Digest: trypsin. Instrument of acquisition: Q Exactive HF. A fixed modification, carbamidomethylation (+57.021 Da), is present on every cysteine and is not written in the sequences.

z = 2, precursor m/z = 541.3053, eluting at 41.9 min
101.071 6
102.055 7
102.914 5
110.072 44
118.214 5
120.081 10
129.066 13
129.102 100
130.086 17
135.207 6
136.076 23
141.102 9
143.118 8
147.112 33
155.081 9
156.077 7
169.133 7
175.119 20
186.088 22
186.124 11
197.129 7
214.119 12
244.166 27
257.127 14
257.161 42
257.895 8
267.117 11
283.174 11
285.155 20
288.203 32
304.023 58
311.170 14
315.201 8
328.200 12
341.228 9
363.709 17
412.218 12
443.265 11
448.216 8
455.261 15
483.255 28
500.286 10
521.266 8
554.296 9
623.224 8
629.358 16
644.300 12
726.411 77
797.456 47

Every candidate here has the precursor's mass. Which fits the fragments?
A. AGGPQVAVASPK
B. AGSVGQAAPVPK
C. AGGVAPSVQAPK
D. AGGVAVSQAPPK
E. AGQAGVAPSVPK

C fits best. A count of matched b and y ions gives 4 for A, 3 for B, 11 for C, 9 for D and 4 for E.

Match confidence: high, 99%
Peak identities: 101.071 a_2, 129.066 b_2, 129.102 y_1-H2O, 130.086 y_1-NH3, 147.112 y_1, 186.088 b_3, 214.119 internal GGV, 244.166 y_2, 257.161 a_4, 285.155 b_4, 315.201 y_3, 363.709 y_7^2+, 412.218 internal PSVQ, 443.265 y_4, 483.255 internal PSVQA, 629.358 y_6, 726.411 y_7, 797.456 y_8